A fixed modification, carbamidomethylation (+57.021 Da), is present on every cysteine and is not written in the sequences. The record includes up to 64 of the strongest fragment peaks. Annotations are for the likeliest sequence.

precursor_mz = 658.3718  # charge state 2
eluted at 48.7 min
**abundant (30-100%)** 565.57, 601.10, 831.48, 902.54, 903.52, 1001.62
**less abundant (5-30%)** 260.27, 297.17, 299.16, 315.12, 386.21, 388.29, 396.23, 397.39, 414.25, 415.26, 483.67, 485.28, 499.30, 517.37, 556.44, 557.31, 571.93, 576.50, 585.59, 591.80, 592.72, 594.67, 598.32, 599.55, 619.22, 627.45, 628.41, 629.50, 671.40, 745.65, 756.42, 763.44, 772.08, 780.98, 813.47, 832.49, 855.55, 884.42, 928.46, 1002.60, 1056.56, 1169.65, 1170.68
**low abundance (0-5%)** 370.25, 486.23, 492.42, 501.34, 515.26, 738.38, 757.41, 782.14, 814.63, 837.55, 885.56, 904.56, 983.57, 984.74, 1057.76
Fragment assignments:
* 260.27 = y2
* 297.17 = b3-18
* 315.12 = b3
* 370.25 = y3-18
* 386.21 = a4
* 388.29 = y3
* 396.23 = b4-18
* 397.39 = b4-18+i
* 414.25 = b4
* 415.26 = b4+i
* 485.28 = b5
* 486.23 = b5+i
* 499.30 = y4-18
* 501.34 = y8^2
* 517.37 = y4
* 565.57 = y9^2
* 585.59 = b10^2
* 601.10 = y10^2
* 627.45 = y5-18
* 628.41 = y5-17
* 629.50 = y5-17+i
* 671.40 = b6
* 813.47 = y6-18
* 831.48 = y6
* 832.49 = y6+i
* 884.42 = y7-18
* 902.54 = y7
* 903.52 = y7+i
* 928.46 = b8
* 983.57 = y8-18
* 1001.62 = y8
* 1002.60 = y8+i
* 1056.56 = b9
* 1169.65 = b10
* 1170.68 = b10+i
Candidate peptides:
* DAKVAWQEKLK | 0.99
Modifications: none | Molecular formula: C60H98N16O17 | Precursor mass error: -0.4 ppm | Backbone bonds with an ion: 10 of 10 | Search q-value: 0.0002 | Taxon: Schizosaccharomyces pombe | Precursor neutral mass: 1314.729 Da | Order not fixed by the main ion series: none

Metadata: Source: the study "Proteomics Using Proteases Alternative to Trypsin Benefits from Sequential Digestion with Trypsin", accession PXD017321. This one is from Schizosaccharomyces pombe OY26. Experimental condition: strain: oy26; material: whole cell lysate; extract: in-gel digest with AspN. Protein digestion was performed with Asp-N. Recorded with CID fragmentation (instrument: LTQ Orbitrap Elite). Fragment tolerance: 0.5 m/z.